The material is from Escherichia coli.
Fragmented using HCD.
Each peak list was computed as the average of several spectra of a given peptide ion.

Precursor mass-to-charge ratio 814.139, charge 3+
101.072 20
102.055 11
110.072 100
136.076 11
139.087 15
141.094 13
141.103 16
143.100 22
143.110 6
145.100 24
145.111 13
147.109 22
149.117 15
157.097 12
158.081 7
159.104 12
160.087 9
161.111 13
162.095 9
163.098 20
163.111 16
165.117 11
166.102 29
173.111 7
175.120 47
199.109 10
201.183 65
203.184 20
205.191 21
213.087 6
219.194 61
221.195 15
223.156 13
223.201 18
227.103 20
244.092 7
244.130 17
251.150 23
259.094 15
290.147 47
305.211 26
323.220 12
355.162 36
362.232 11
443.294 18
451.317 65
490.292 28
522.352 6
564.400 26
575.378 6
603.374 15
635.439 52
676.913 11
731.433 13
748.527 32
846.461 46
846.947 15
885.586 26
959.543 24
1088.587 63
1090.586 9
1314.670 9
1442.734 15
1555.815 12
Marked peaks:
101.07	imm(Q)
102.06	imm(E)
110.07	imm(H)
199.11	int. EP-CO
223.16	int. IH-CO
227.10	int. EP
244.09	int. QD
251.15	int. IH
305.21	cleaved tag
355.16	int. PEQ
362.23	b1
443.29	y5^2
451.32	y1
490.29	b2
564.40	y2
575.38	a3
603.37	b3
635.44	y3
676.91	y9^2
731.43	b4
748.53	y4
846.46	b5
846.95	b12^2
885.59	y5
959.54	b6
1088.59	b7
1314.67	b9
1442.73	b10
1555.82	b11
Candidate: (itraq8)-GQIQDIEPEQIHLAIK(itraq8)
ID confidence: 0.99
Next best: none
Modifications: an iTRAQ 8-plex tag on the N-terminus and an iTRAQ 8-plex tag on K16
Molecular formula: C95[13C]14H182N28[15N]2O32
Theoretical neutral mass: 2439.3947 Da
Intensity explained: 53%
Protein match: PhoH-like protein (ybeZ, P0A9K3)
Taxon: Escherichia coli
Residues whose order the peaks leave open: P8-E9